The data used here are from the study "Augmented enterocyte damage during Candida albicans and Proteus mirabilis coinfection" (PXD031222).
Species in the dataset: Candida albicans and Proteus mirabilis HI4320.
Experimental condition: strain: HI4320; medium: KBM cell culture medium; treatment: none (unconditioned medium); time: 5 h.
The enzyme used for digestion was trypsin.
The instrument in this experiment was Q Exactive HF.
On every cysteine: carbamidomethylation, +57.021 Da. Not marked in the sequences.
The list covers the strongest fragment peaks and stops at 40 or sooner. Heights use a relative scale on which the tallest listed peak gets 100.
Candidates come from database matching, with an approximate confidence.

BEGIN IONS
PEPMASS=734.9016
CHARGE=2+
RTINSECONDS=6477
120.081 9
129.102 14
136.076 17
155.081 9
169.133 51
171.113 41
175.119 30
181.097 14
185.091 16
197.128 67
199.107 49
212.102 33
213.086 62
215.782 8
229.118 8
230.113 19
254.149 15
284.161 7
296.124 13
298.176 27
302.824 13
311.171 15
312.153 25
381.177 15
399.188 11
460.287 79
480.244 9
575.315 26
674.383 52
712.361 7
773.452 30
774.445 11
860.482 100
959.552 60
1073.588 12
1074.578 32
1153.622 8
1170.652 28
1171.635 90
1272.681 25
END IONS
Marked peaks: 860.482 [y8]; 1171.635 [y11]; 460.287 [y4]; 197.128 [b2]; 213.086 [PN[+0.9840] internal]; 959.552 [y9]; 674.383 [y6]; 169.133 [a2]; 199.107 [PT internal]; 171.113 [PT-28 internal]; 1074.578 [y10]; 175.119 [y1]; 773.452 [y7]; 298.176 [b3]; 575.315 [y5]; 1272.681 [y12]; 312.153 [PN[+0.9840]V internal]; 185.091 [PN[+0.9840]-28 internal]; 181.097 [PT-18 internal]; 399.188 [PN[+0.9840]VS internal]; 1153.622 [y11-18]; 229.118 [DL internal]
Top candidate: VPTPN[+0.9840]VSVVDLTAR
P(correct): 98%
Elemental formula: C64H109N17O22; Calculated monoisotopic mass: 1467.7933 Da; Matched intensity: 78%; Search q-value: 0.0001; From protein: Glyceraldehyde-3-phosphate dehydrogenase (gapA, B4EXT7); Residues: 233-246; Organism: Proteus mirabilis; Observed mass: 1467.789 Da